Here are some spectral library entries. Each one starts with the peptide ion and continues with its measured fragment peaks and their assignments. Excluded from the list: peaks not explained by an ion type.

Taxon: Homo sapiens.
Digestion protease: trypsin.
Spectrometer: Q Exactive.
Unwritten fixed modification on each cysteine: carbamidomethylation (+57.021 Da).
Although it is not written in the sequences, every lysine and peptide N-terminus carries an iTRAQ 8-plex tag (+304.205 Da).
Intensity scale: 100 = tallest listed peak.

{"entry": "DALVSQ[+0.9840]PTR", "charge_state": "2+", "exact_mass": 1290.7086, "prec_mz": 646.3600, "peakList": {"420.2364": [100, "b1+"], "373.2192": [89, "y3+"], "872.4831": [77, "y8+"], "175.1189": [73, "y1+"], "356.1928": [64, "y3-NH3+"], "604.3572": [43, "b3+"], "491.2734": [43, "b2+"], "305.2091": [27, "whole tag"], "688.3602": [20, "y6+"], "589.2884": [20, "y5+"], "703.4273": [19, "b4+"], "801.4503": [17, "y7+"], "158.0924": [16, "y1-NH3+"], "259.1399": [12, "y2-NH3+"], "919.4970": [11, "b6+"], "576.3651": [10, "a3+"], "112.0869": [10, "imm R-NH3"], "772.4446": [9, "b5-H2O+"], "901.4805": [8, "b6-H2O+"], "790.4508": [8, "b5+"], "463.2759": [8, "a2+"], "637.3527": [7, "precursor-H2O++"], "502.2609": [6, "y4+"]}}
Reliability: near certain, 99%

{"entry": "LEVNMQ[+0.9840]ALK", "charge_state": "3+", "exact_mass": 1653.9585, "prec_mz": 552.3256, "peakList": {"451.3150": [100, "y1+"], "547.3362": [92, "b2+"], "418.2934": [91, "b1+"], "760.4474": [89, "b4+"], "646.4058": [42, "b3+"], "104.0532": [42, "imm M"], "564.3991": [34, "y2+"], "635.4368": [30, "y3+"], "102.0553": [22, "imm E"], "891.4864": [16, "b5+"], "390.2972": [13, "a1+"], "214.1190": [12, "int VN"], "1020.5371": [11, "b6+"], "261.0896": [10, "int MQ[+0.9840]"], "764.4810": [9, "y4+"], "519.3412": [8, "a2+"], "618.4078": [6, "a3+"], "233.0957": [6, "int MQ[+0.9840]-CO"], "746.4681": [5, "y4-H2O+"], "282.7030": [5, "y2++"], "1003.5020": [5, "b6-NH3+"], "246.0911": [5, "int NM"], "218.0967": [4, "int NM-CO"], "1091.5719": [3, "b7+"], "332.1276": [3, "int MQ[+0.9840]A"], "617.4280": [3, "y3-H2O+"]}}
Reliability: near certain, 99%